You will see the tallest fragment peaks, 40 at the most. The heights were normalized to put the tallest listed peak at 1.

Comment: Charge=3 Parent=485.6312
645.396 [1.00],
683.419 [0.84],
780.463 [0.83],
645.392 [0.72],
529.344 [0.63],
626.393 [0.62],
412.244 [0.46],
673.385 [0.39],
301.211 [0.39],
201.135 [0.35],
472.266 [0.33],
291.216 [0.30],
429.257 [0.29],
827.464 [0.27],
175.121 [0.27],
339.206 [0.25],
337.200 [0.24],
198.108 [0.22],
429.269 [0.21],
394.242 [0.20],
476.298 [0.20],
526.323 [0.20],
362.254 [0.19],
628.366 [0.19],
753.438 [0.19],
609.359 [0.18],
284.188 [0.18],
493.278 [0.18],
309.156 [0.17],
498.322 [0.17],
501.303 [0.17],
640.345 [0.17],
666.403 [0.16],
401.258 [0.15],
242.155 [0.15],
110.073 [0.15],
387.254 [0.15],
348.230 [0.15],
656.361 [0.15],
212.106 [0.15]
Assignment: (+144.10)-QQAPALLINAK(+144.10)
Estimated probability: 0.90
Molecular formula: C60[13C]6H115N17[15N]2O17 | Intensity explained: 10% | Cleavages seen: 5 of 10 | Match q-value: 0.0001 | Protein match: D-glycero-beta-D-manno-heptose-7-phosphate kinase (rfaE1, A0A2W1KRB0) | Protein's organism: Acidithiobacillus ferrooxidans | Neutral mass: 1453.872 Da
Peak annotations: 291.216 y(1) | 362.254 y(2) | 472.266 b(3) | 476.298 y(3) | 753.438 b(6)
Apparently also in the isolation window: (+144.10)-RQPFPGPGLAIR [z=3] - 175.121 y(1) | 429.269 b(2) | 526.323 b(3) | 529.344 y(5) | 683.419 y(7) | 827.464 b(6)

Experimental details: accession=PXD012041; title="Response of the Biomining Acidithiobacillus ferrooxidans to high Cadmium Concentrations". This one is from Acidithiobacillus ferrooxidans ATCC 53993. Protein digestion was performed with trypsin. The peptides were measured on TripleTOF 5600.